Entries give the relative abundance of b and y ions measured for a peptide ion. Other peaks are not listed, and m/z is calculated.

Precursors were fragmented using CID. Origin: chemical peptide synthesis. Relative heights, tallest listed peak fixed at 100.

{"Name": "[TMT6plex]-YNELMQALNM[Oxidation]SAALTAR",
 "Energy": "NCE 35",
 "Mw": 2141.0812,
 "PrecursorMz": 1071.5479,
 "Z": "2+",
 "msms": [[347.204, 7, "y3"], [393.234, 15, "b1"], [460.288, 9, "y4"], [507.276, 20, "b2"], [531.325, 12, "y5"], [532.282, 3, "y10++"], [602.362, 14, "y6"], [636.319, 81, "b3"], [689.394, 25, "y7"], [697.350, 8, "y13++"], [749.403, 74, "b4"], [753.892, 1, "y14++"], [818.413, 2, "y15++"], [836.429, 9, "y8"], [875.435, 2, "y16++"], [880.444, 72, "b5"], [950.472, 27, "y9"], [1008.502, 100, "b6"], [1079.539, 59, "b7"], [1134.594, 27, "y11"], [1192.623, 66, "b8"], [1262.652, 30, "y12"], [1306.666, 31, "b9"], [1393.693, 31, "y13"], [1453.702, 8, "b10"], [1506.777, 22, "y14"], [1540.734, 4, "b11"], [1611.771, 6, "b12"], [1635.819, 8, "y15"], [1682.808, 7, "b13"], [1749.862, 12, "y16"], [1795.892, 7, "b14"], [1896.940, 2, "b15"], [1967.977, 5, "b16"]]}

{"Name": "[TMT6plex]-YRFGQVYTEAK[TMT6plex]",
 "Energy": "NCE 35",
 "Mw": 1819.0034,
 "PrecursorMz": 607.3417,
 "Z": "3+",
 "msms": [[275.171, 6, "b2++"], [339.205, 2, "y4++"], [348.705, 2, "b3++"], [376.276, 38, "y1"], [377.216, 13, "b4++"], [393.234, 3, "b1"], [441.245, 32, "b5++"], [447.313, 100, "y2"], [490.779, 49, "b6++"], [534.300, 2, "y7++"], [549.335, 4, "b2"], [572.311, 57, "b7++"], [576.355, 62, "y3"], [622.835, 33, "b8++"], [677.403, 86, "y4"], [687.356, 85, "b9++"], [696.403, 2, "b3"], [714.396, 8, "y10++"], [722.875, 27, "b10++"], [753.424, 6, "b4"], [840.466, 51, "y5"], [881.483, 11, "b5"], [939.535, 9, "y6"], [980.552, 15, "b6"], [1067.593, 2, "y7"], [1124.615, 2, "y8"], [1143.615, 9, "b7"], [1244.662, 1, "b8"], [1271.683, 3, "y9"], [1373.705, 3, "b9"], [1444.742, 2, "b10"]]}

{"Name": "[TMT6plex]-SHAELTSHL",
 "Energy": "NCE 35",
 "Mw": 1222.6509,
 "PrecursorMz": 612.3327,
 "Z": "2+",
 "msms": [[269.161, 27, "y2"], [317.202, 3, "b1"], [327.674, 5, "b4++"], [356.193, 16, "y3"], [384.216, 10, "b5++"], [385.706, 2, "y7++"], [434.740, 7, "b6++"], [454.261, 8, "b2"], [457.241, 14, "y4"], [478.256, 5, "b7++"], [525.298, 11, "b3"], [546.785, 100, "b8++"], [570.325, 19, "y5"], [654.341, 31, "b4"], [699.367, 2, "y6"], [767.425, 27, "b5"], [770.404, 5, "y7"], [868.473, 35, "b6"], [907.463, 3, "y8"], [955.505, 46, "b7"]]}

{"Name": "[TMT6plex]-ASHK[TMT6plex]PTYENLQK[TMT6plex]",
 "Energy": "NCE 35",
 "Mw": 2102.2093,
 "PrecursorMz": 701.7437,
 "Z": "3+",
 "msms": [[301.207, 13, "b1"], [376.276, 29, "y1"], [388.239, 13, "b2"], [441.782, 100, "b4++"], [490.308, 3, "b5++"], [504.334, 36, "y2"], [512.287, 1, "y6++"], [525.298, 20, "b3"], [540.832, 12, "b6++"], [611.337, 7, "y8++"], [617.418, 24, "y3"], [622.364, 29, "b7++"], [686.885, 61, "b8++"], [731.461, 37, "y4"], [743.906, 69, "b9++"], [789.966, 49, "y9++"], [800.448, 38, "b10++"], [858.496, 20, "y10++"], [860.504, 24, "y5"], [864.478, 38, "b11++"], [882.556, 22, "b4"], [902.012, 44, "y11++"], [979.609, 2, "b5"], [1023.567, 12, "y6"], [1080.657, 1, "b6"], [1124.615, 4, "y7"], [1221.668, 57, "y8"], [1372.763, 1, "b8"]]}

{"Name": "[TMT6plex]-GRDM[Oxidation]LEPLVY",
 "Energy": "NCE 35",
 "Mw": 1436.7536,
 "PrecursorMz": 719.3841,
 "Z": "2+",
 "msms": [[281.150, 3, "y2"], [474.245, 17, "b6++"], [491.286, 14, "y4"], [522.771, 6, "b7++"], [558.320, 17, "b3"], [579.313, 42, "b8++"], [620.329, 3, "y5"], [628.847, 100, "b9++"], [947.482, 19, "b6"], [1157.619, 6, "b8"]]}

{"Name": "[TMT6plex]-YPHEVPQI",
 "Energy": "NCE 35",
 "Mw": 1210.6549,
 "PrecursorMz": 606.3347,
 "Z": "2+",
 "msms": [[260.160, 1, "y2"], [357.213, 61, "y3"], [378.698, 2, "b4++"], [393.234, 2, "b1"], [428.232, 6, "b5++"], [456.282, 4, "y4"], [476.758, 2, "b6++"], [540.787, 26, "b7++"], [585.324, 7, "y5"], [627.345, 3, "b3"], [756.388, 7, "b4"], [819.436, 1, "y7"], [855.456, 100, "b5"]]}

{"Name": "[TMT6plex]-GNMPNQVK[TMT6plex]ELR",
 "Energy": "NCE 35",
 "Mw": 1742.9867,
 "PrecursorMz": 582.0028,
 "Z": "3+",
 "msms": [[175.119, 8, "y1"], [287.192, 3, "b1"], [288.203, 20, "y2"], [387.755, 3, "y4++"], [401.235, 16, "b2"], [417.246, 3, "y3"], [437.290, 5, "y5++"], [501.319, 6, "y6++"], [532.275, 47, "b3"], [558.340, 5, "y7++"], [606.867, 20, "y8++"], [629.328, 5, "b4"], [664.381, 27, "b8++"], [672.387, 11, "y9++"], [729.408, 100, "y10++"], [743.371, 9, "b5"], [774.503, 8, "y4"], [785.445, 44, "b10++"], [871.429, 8, "b6"], [873.572, 5, "y5"], [970.498, 5, "b7"], [1212.726, 3, "y8"]]}

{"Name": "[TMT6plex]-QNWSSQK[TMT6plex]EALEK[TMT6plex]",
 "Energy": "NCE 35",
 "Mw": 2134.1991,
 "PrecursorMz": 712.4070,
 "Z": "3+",
 "msms": [[358.229, 21, "b1"], [376.276, 34, "y1"], [472.272, 16, "b2"], [505.318, 28, "y2"], [588.374, 25, "y6++"], [618.402, 27, "y3"], [652.403, 7, "y7++"], [658.351, 19, "b3"], [659.369, 55, "b7++"], [689.440, 50, "y4"], [695.919, 20, "y8++"], [723.891, 65, "b8++"], [739.435, 31, "y9++"], [745.383, 19, "b4"], [759.409, 51, "b9++"], [815.951, 44, "b10++"], [818.482, 23, "y5"], [832.415, 37, "b5"], [880.473, 34, "b11++"], [889.496, 100, "y11++"], [960.474, 11, "b6"], [1175.740, 3, "y6"], [1390.831, 2, "y8"], [1446.774, 2, "b8"], [1477.863, 2, "y9"], [1630.895, 1, "b10"]]}

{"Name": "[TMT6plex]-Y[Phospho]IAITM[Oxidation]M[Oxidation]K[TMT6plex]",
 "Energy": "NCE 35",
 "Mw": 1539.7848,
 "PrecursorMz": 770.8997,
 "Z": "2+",
 "msms": [[376.276, 24, "y1"], [473.200, 34, "b1"], [523.311, 10, "y2"], [586.284, 26, "b2"], [657.321, 100, "b3"], [670.347, 12, "y3"], [871.453, 9, "b5"], [884.478, 14, "y5"], [955.515, 28, "y6"], [1018.488, 5, "b6"], [1068.599, 23, "y7"], [1165.524, 7, "b7"]]}

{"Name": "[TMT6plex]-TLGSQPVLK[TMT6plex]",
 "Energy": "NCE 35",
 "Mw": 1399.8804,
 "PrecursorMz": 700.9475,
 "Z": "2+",
 "msms": [[331.218, 22, "b1"], [376.276, 31, "y1"], [444.302, 28, "b2"], [489.360, 32, "y2"], [501.323, 20, "b3"], [535.842, 1, "y8++"], [588.355, 36, "b4"], [685.481, 100, "y4"], [716.414, 50, "b5"], [813.540, 6, "y5"], [900.572, 18, "y6"], [912.535, 25, "b7"], [957.593, 42, "y7"], [1025.619, 24, "b8"], [1070.677, 33, "y8"]]}

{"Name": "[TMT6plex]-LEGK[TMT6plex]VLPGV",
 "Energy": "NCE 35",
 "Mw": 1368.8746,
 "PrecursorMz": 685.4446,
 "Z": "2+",
 "msms": [[272.160, 4, "y3"], [343.254, 6, "b1"], [385.245, 1, "y4"], [443.792, 6, "b4++"], [472.297, 5, "b2"], [493.326, 31, "b5++"], [529.318, 1, "b3"], [549.868, 100, "b6++"], [598.394, 4, "b7++"], [626.905, 8, "b8++"], [886.576, 2, "b4"], [898.592, 4, "y7"], [985.645, 5, "b5"], [1027.635, 7, "y8"], [1098.729, 11, "b6"]]}